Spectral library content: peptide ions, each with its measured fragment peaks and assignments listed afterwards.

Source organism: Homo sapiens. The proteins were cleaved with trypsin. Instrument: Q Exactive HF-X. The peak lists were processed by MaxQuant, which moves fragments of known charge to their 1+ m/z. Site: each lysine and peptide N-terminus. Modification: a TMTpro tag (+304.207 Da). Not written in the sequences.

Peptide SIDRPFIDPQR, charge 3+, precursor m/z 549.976
m/z 400.231 i 100 annotation y3; m/z 175.119 i 52 annotation y1; m/z 1088.558 i 25
m/z 1093.573 i 25; m/z 1249.695 i 21; m/z 1099.681 i 19
m/z 110.072 i 17; m/z 939.549 i 13; m/z 323.225 i 13
m/z 383.204 i 11 annotation y3-NH3; m/z 629.342 i 10; m/z 944.567 i 10
m/z 942.559 i 10; m/z 602.421 i 9; m/z 442.278 i 8
m/z 226.119 i 8; m/z 481.241 i 7; m/z 938.550 i 7
m/z 305.215 i 7 annotation whole tag; m/z 230.171 i 6; m/z 873.466 i 6
m/z 418.299 i 6; m/z 158.093 i 6 annotation y1-NH3; m/z 112.087 i 6 annotation immonium R-NH3
m/z 115.087 i 6; m/z 366.179 i 6; m/z 451.321 i 6
m/z 776.460 i 6 annotation b4; m/z 392.247 i 6 annotation b1; m/z 759.434 i 5 annotation b4-NH3
m/z 1492.796 i 5; m/z 1021.585 i 5; m/z 382.220 i 5 annotation y3-H2O
m/z 498.267 i 4; m/z 1016.572 i 4; m/z 620.360 i 4 annotation b3
m/z 531.383 i 4; m/z 286.152 i 4 annotation y2-NH3; m/z 306.160 i 4 annotation y5-NH3 2+
m/z 438.235 i 4; m/z 313.162 i 4; m/z 116.071 i 4
m/z 473.241 i 3 annotation internal PFID; m/z 505.332 i 3 annotation b2; m/z 682.390 i 3
m/z 1071.535 i 3; m/z 1028.564 i 3 annotation y8; m/z 1176.708 i 3
m/z 1076.550 i 3; m/z 390.304 i 3; m/z 872.463 i 3 annotation y7
m/z 1487.778 i 3; m/z 245.128 i 3; m/z 612.315 i 3
m/z 255.109 i 3; m/z 136.076 i 3; m/z 120.081 i 3 annotation immonium F
m/z 637.385 i 2; m/z 233.180 i 2; m/z 1106.673 i 2
m/z 1118.557 i 2; m/z 157.109 i 2 annotation y1-H2O; m/z 269.125 i 2
m/z 217.133 i 2
Posterior probability: 99%

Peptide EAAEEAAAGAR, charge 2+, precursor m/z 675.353
m/z 1193.576 i 100; m/z 1188.560 i 98; m/z 1349.699 i 68 annotation prec
m/z 175.119 i 19 annotation y1; m/z 516.289 i 18 annotation y6; m/z 916.449 i 18 annotation y10
m/z 834.417 i 15 annotation b5; m/z 1174.545 i 13; m/z 645.332 i 11 annotation y7
m/z 1171.537 i 11; m/z 705.375 i 8 annotation b4; m/z 434.257 i 8 annotation b1
m/z 1177.558 i 7; m/z 1217.556 i 7; m/z 158.093 i 7 annotation y1-NH3
m/z 1222.577 i 5; m/z 1120.535 i 5; m/z 905.453 i 5 annotation b6
m/z 576.332 i 5 annotation b3; m/z 976.491 i 5 annotation b7; m/z 230.170 i 5
m/z 453.230 i 5; m/z 286.151 i 4 annotation y3-NH3; m/z 845.413 i 4 annotation y9
m/z 505.295 i 4 annotation b2; m/z 357.188 i 4 annotation y4-NH3; m/z 1117.524 i 4
m/z 774.374 i 3 annotation y8; m/z 303.178 i 3 annotation y3; m/z 1045.493 i 3
m/z 229.130 i 3 annotation y2-NH3; m/z 374.215 i 3 annotation y4; m/z 1099.502 i 2
m/z 233.180 i 2; m/z 116.071 i 2; m/z 323.225 i 2
m/z 300.448 i 2; m/z 586.340 i 2; m/z 112.087 i 2 annotation immonium R-NH3
m/z 401.167 i 2 annotation internal AAEE; m/z 445.252 i 2 annotation y5; m/z 305.215 i 2 annotation whole tag
m/z 406.263 i 2 annotation a1; m/z 488.749 i 2; m/z 472.205 i 2
m/z 1170.550 i 2; m/z 259.092 i 2; m/z 118.105 i 2
m/z 110.072 i 1; m/z 428.225 i 1 annotation y5-NH3; m/z 1104.553 i 1 annotation b9
m/z 325.151 i 1; m/z 246.156 i 1 annotation y2; m/z 657.390 i 1
m/z 330.130 i 1 annotation internal AEE; m/z 143.081 i 1; m/z 543.242 i 1
m/z 1047.531 i 1 annotation b8; m/z 201.087 i 1; m/z 272.124 i 1 annotation internal AAE
m/z 383.156 i 1; m/z 614.279 i 1; m/z 427.182 i 1
m/z 666.349 i 1 annotation prec-H2O 2+
Posterior probability: 99%

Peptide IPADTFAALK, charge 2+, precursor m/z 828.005
m/z 418.299 i 100 annotation b1; m/z 390.304 i 64 annotation a1; m/z 305.214 i 49 annotation whole tag
m/z 451.320 i 37 annotation y1; m/z 1238.716 i 34; m/z 564.405 i 23 annotation y2
m/z 635.442 i 20 annotation y3; m/z 230.170 i 16; m/z 284.124 i 13 annotation internal PAD
m/z 706.480 i 13 annotation y4; m/z 701.416 i 11 annotation b4; m/z 1494.870 i 9
m/z 1656.007 i 8; m/z 674.315 i 8; m/z 110.072 i 7
m/z 1021.571 i 7; m/z 603.278 i 7 annotation internal PADTFA; m/z 1091.607 i 7 annotation b8
m/z 955.599 i 6; m/z 1498.883 i 6; m/z 323.225 i 6
m/z 120.081 i 6 annotation immonium F; m/z 385.172 i 6 annotation internal PADT; m/z 1077.574 i 6
m/z 233.180 i 5; m/z 304.230 i 5; m/z 367.161 i 5
m/z 248.194 i 4; m/z 1082.591 i 4; m/z 532.240 i 4 annotation internal PADTF
m/z 388.289 i 4; m/z 504.245 i 4; m/z 175.119 i 4
m/z 169.097 i 4 annotation internal PA; m/z 1069.622 i 4 annotation y7; m/z 585.266 i 3
m/z 136.076 i 3; m/z 854.552 i 3; m/z 586.389 i 3 annotation b3
m/z 232.177 i 3; m/z 1220.701 i 3; m/z 954.595 i 3 annotation y6
m/z 657.308 i 3; m/z 1500.898 i 3; m/z 514.229 i 3
m/z 391.198 i 2 annotation internal TFAA; m/z 853.548 i 2 annotation y5; m/z 1205.697 i 2
m/z 950.536 i 2 annotation b6 iso1; m/z 300.445 i 2; m/z 949.533 i 2 annotation b6
m/z 506.224 i 2; m/z 141.102 i 2 annotation internal PA-CO; m/z 435.187 i 2 annotation internal ADTF
m/z 788.401 i 2; m/z 173.150 i 2; m/z 934.505 i 2
m/z 803.464 i 2; m/z 802.462 i 2 annotation b5; m/z 179.170 i 2
m/z 656.302 i 1; m/z 251.204 i 1; m/z 576.284 i 1
m/z 647.321 i 1
Posterior probability: 99%